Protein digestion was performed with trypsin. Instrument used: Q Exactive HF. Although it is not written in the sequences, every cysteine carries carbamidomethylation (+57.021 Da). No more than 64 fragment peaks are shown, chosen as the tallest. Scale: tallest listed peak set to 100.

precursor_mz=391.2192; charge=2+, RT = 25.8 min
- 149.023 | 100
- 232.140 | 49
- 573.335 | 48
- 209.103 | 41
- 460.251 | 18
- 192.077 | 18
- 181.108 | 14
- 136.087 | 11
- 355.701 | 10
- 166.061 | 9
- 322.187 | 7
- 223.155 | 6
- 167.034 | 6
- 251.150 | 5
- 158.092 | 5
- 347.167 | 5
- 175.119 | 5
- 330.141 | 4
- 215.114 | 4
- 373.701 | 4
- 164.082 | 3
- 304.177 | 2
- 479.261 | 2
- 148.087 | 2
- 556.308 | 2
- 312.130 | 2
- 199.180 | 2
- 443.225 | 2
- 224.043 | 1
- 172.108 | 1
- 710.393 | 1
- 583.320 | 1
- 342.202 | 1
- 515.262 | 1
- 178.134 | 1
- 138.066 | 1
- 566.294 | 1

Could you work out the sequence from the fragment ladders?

The precursor m/z of 391.2192 at charge 2+ translates to a neutral mass of 780.424 Da.

The y series goes from the C-terminus, and its starting value is water plus a proton (19.018):
y1 175.119: +156.101 = R
y2 232.140: +57.021 = G
y3 347.167: +115.027 = D
y4 460.251: +113.084 = L/I
y5 573.335: +113.084 = L/I
y6 710.393: +137.058 = H
Last y ion to whole peptide (MH+): 71.04 = A

Stepping through the b ions from the N-terminus, beginning from a proton (1.007):
b2 209.103: +208.096 = possibly A + H
b3 322.187: +113.084 = L/I

Matched to AHLLDGR, 780.424 Da calc. Caveat: nothing in these steps tells L from I.

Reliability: high, 99%
Explained peaks: 158.092 = y(1)-NH3 | 175.119 = y(1) | 181.108 = a(2) | 209.103 = b(2) | 215.114 = y(2)-NH3 | 223.155 = int HL-CO | 232.140 = y(2) | 251.150 = int HL | 304.177 = b(3)-H2O | 322.187 = b(3) | 330.141 = y(3)-NH3 | 342.202 = int LLD | 347.167 = y(3) | 355.701 = y(6)^2 | 443.225 = y(4)-NH3 | 460.251 = y(4) | 479.261 = int HLLD | 556.308 = y(5)-NH3 | 573.335 = y(5) | 710.393 = y(6)